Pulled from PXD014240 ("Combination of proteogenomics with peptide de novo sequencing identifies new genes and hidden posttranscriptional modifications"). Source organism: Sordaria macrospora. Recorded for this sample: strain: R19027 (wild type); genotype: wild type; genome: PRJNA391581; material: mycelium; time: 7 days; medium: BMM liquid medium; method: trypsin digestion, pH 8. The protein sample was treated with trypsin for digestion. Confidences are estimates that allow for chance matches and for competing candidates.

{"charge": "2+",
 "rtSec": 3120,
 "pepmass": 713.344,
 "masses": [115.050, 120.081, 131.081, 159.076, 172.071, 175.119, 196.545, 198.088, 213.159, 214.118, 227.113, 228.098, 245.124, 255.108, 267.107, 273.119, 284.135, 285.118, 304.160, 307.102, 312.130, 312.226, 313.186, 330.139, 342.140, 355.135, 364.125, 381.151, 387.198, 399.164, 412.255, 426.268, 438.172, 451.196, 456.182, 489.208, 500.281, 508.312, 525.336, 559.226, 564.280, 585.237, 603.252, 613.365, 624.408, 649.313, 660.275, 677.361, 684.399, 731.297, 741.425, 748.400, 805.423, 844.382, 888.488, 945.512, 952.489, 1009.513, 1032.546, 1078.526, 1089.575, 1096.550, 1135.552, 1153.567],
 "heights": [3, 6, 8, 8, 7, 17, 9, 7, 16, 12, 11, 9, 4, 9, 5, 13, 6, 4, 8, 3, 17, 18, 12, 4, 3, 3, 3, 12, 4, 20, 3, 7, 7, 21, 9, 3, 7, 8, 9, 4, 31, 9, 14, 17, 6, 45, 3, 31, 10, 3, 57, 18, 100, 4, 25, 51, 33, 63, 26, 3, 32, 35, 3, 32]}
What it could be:
* GGGTGSGFGALLM[Oxidation]ER (confidence 0.99)
Modifications: oxidation on M13
Formula: C59H96N18O21S
Calculated mass: 1424.6718 Da
Intensity explained: 72%
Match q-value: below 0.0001
Source protein: Tubulin alpha chain (SMACR_08161, A0A8S8ZBB6)
Protein positions: 51-65
Order not fixed by the main ion series: none
Ion assignments: 115.05 b2 | 120.08 immonium F | 131.08 int. GT-CO | 159.08 int. GT | 172.07 b3 | 175.12 y1 | 245.12 a4 | 255.11 b4-H2O | 273.12 b4 | 304.16 y2 | 312.13 b5-H2O | 330.14 b5 | 387.20 y3-CH4SO | 399.16 b6-H2O | 451.20 y3 | 456.18 b7-H2O | 500.28 y4-CH4SO | 564.28 y4 | 603.25 b8-H2O | 613.37 y5-CH4SO | 660.28 b9-H2O | 677.36 y5 | 684.40 y6-CH4SO | 741.43 y7-CH4SO | 748.40 y6 | 805.42 y7 | 888.49 y8-CH4SO | 945.51 y9-CH4SO | 952.49 y8 | 1009.51 y9 | 1032.55 y10-CH4SO | 1078.53 y10-H2O | 1096.55 y10 | 1135.55 y11-H2O | 1153.57 y11